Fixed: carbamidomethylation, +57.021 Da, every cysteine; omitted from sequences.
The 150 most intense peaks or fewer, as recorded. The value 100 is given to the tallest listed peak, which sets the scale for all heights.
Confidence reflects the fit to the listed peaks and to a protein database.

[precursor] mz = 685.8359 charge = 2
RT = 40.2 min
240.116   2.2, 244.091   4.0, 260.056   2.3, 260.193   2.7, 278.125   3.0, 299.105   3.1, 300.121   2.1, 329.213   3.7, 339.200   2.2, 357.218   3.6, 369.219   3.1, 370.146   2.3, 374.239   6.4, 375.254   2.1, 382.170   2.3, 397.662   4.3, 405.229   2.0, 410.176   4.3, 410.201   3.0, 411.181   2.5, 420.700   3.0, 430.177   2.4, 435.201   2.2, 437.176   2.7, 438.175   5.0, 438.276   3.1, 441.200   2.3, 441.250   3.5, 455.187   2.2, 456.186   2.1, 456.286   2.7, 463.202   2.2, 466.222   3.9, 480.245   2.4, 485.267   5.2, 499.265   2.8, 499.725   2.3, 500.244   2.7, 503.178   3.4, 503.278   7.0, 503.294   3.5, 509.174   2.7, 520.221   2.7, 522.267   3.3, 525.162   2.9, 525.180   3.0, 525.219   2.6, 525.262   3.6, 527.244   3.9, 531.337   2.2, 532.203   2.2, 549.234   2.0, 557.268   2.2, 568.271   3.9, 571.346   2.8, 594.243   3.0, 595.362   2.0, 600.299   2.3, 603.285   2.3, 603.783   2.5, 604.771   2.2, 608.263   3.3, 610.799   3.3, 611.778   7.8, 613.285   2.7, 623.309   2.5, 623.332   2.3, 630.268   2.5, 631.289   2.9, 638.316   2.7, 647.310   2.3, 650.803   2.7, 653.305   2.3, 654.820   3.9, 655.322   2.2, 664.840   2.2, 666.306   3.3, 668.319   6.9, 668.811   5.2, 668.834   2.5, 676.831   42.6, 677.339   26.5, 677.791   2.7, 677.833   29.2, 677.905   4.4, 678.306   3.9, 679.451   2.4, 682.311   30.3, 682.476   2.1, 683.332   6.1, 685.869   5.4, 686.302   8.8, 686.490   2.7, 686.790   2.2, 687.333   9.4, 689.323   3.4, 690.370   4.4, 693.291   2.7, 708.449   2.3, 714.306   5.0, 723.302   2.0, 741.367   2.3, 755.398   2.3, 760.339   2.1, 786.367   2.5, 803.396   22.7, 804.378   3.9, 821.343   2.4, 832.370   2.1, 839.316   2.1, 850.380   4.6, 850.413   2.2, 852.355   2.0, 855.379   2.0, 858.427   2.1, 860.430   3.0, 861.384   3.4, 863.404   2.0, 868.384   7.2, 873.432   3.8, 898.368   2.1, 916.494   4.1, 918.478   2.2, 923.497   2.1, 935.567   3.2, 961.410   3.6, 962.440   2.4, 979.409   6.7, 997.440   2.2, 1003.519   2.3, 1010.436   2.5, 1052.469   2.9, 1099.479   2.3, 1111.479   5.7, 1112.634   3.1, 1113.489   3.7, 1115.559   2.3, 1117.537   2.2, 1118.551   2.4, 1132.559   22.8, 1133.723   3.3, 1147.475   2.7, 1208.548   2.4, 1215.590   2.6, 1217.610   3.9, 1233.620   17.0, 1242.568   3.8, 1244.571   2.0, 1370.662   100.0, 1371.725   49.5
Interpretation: HTTDLNWENLK - 0.99
Mods: none; Monoisotopic mass: 1369.6626 Da; Share of listed intensity explained: 39%; Backbone bonds with an ion: 8 of 10; Measured neutral mass: 1369.657 Da; Order not shown by the fragments: T3-D4, L10-K11
Fragment ions: 260.19 y2, 357.22 y3-NH3, 374.24 y3, 437.18 b4-H2O, 455.19 b4, 485.27 y4-H2O, 503.28 y4, 568.27 b5, 603.78 b10-H2O^2, 676.83 prec-H2O^2, 682.31 b6, 786.37 y6-NH3, 803.40 y6, 850.38 b7-H2O, 868.38 b7, 916.49 y7, 979.41 b8-H2O, 997.44 b8, 1111.48 b9, 1132.56 y9, 1215.59 y10-H2O, 1233.62 y10, 1370.66 prec

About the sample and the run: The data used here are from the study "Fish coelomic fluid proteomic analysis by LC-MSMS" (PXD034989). The digestion used trypsin. Spectra were acquired on timsTOF Pro.